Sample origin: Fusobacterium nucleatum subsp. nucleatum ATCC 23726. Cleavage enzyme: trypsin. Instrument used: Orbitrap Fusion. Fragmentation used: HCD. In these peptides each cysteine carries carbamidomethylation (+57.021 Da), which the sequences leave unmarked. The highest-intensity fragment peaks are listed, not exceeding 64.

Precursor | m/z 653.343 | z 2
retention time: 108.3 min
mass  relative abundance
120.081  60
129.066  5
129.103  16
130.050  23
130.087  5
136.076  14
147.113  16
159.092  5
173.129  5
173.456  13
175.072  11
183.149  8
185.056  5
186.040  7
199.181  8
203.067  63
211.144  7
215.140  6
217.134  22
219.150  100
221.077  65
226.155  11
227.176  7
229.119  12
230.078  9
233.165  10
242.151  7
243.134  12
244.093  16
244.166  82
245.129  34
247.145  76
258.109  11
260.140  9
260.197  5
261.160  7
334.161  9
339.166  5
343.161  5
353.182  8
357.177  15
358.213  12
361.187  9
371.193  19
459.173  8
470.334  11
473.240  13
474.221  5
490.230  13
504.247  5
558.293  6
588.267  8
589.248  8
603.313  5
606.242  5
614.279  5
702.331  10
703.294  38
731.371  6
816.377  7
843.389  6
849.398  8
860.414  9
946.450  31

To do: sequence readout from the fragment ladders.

Precursor neutral mass is 1304.671 Da (m/z 653.343, charge state 2+).

The y ions, taken from the C-terminus, build up from water plus a proton (19.018):
y1 147.113: +128.095 = K
y2 244.166: +97.053 = P
y4 474.221: +230.055 = possibly D + D
y5 589.248: +115.027 = D
y6 702.331: +113.083 = L/I
y7 849.398: +147.067 = F
y8 946.450: +97.052 = P
Remainder from the last y ion to MH+: 359.23 = an open gap

These steps get as far as <359.23>PFLD<230.055>PK, leaving the gaps open. Any L could be I.

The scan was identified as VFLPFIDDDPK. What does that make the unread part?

VFL accounts for the 359.23 gap (calc. 359.221).
DD accounts for the 230.055 gap (calc. 230.054).
Its calculated mass is 1304.665 Da, and the precursor gives 1304.671.

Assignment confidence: high, 99%
Identified fragments: y1 = 147.113; y2 = 244.166; y4 = 474.221; y5 = 589.248; y6 = 702.331; y7 = 849.398; y8 = 946.450; b2 = 247.145; y1-H2O = 129.103; y1-NH3 = 130.087; y2-H2O = 226.155; a2 = 219.150; internal FLP = 358.213; internal IDDD = 459.173; internal PFID = 473.240; internal PFIDD = 588.267; internal PFIDDD = 703.294; F immonium = 120.081